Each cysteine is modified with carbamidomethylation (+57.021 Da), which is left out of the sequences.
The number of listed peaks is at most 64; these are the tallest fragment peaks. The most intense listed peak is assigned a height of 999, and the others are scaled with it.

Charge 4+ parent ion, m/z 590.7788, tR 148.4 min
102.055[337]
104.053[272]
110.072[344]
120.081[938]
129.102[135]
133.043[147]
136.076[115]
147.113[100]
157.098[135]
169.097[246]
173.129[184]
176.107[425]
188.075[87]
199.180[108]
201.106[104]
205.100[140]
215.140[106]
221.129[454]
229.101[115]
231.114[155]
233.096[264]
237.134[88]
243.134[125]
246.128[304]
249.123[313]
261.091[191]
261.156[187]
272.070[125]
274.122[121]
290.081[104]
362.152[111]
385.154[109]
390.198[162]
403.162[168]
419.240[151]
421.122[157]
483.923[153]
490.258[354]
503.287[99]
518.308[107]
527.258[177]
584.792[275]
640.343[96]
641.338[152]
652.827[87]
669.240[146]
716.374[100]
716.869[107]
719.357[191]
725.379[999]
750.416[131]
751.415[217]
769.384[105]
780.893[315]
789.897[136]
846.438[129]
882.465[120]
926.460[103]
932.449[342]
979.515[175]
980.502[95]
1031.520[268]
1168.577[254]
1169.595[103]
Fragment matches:
ion	m/z
y1	147.113
y2	261.156
y3	390.198
y4	527.258
y5	640.343
y6	769.384
y7	932.449
y8	1031.520
y9	1168.577
y9^2	584.792
y10^2	641.338
y12^2	725.379
y12^3	483.923
y13^2	789.897
y14^2	846.438
y15^2	926.460
b2	249.123
b5	669.240
y1-H2O	129.102
y12-H2O^2	716.374
y12-NH3^2	716.869
y13-H2O^2	780.893
b2-H2O	231.114
b3-H2O	362.152
a2	221.129
int PA	169.097
int TM-CO	205.100
int LE-CO	215.140
int TM	233.096
int HV	237.134
int LE	243.134
int CL-CO	246.128
int ME	261.091
int EC-H2O	272.070
int CL	274.122
int EC	290.081
int PAIH	419.240
int MEC	421.122
int PAIHV	518.308
imm. E	102.055
imm. M	104.053
imm. H	110.072
imm. F	120.081
imm. C(cam)	133.043
imm. Y	136.076
What it could be:
1) FTMECLEPAIHVYELHENK 99%
Modified residues: only the fixed ones; Formula: C105H158N26O32S2; Theoretical neutral mass: 2359.0977 Da; Precursor error: -4.9 ppm; Backbone bonds with an ion: 15 of 18; Source protein: ER membrane protein complex subunit 8 (EMC8, F1N8E6); Organism: Gallus gallus; Observed mass: 2359.086 Da

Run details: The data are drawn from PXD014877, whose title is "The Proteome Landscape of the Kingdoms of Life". Recorded for this sample: organism: Gallus gallus; fraction: high-pH fraction 7. Proteins were cut into peptides with trypsin. Mass spectrometer Q Exactive, fragmentation HCD.